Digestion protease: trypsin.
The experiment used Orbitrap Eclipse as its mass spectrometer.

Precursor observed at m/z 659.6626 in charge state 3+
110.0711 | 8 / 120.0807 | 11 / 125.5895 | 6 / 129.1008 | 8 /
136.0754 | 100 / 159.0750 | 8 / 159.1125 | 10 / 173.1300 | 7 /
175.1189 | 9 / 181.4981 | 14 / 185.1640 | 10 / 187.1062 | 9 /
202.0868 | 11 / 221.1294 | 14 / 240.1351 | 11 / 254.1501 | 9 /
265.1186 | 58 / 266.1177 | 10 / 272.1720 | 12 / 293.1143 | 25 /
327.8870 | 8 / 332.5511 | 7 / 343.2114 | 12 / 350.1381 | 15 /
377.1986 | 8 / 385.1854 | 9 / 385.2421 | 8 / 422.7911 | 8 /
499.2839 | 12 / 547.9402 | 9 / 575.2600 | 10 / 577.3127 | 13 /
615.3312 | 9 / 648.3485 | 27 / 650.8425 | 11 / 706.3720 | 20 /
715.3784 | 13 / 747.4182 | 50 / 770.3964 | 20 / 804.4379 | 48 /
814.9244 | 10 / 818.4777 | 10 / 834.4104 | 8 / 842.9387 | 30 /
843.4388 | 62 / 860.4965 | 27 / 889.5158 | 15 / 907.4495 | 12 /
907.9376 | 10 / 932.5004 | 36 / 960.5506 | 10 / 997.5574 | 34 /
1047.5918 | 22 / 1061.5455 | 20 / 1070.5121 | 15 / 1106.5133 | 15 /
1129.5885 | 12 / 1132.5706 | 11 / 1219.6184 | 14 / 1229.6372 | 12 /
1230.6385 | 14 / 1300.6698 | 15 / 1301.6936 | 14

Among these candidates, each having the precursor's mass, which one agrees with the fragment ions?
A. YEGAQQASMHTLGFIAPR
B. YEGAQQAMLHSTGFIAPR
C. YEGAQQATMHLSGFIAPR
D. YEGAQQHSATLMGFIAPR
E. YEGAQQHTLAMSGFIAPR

C, peptide YEGAQQATMHLSGFIAPR. The b and y ion matches total 11 for A, 11 for B, 15 for C, 9 for D and 10 for E.

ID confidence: 0.99
Fragment assignments:
175.1189  y1
272.1720  y2
343.2114  y3
747.4182  y7
860.4965  y8
997.5574  y9
499.2839  y9²⁺
1229.6372  y11
615.3312  y11²⁺
1300.6698  y12
650.8425  y12²⁺
842.9387  y16²⁺
907.4495  y17²⁺
293.1143  b2
350.1381  b3
706.3720  y13-NH3²⁺
770.3964  y14-NH3²⁺
834.4104  y16-NH3²⁺
265.1186  a2
385.1854  int GAQQ
110.0711  imm(H)
120.0807  imm(F)
136.0754  imm(Y)
843.4388  y16²⁺ iso1
1230.6385  y11 iso1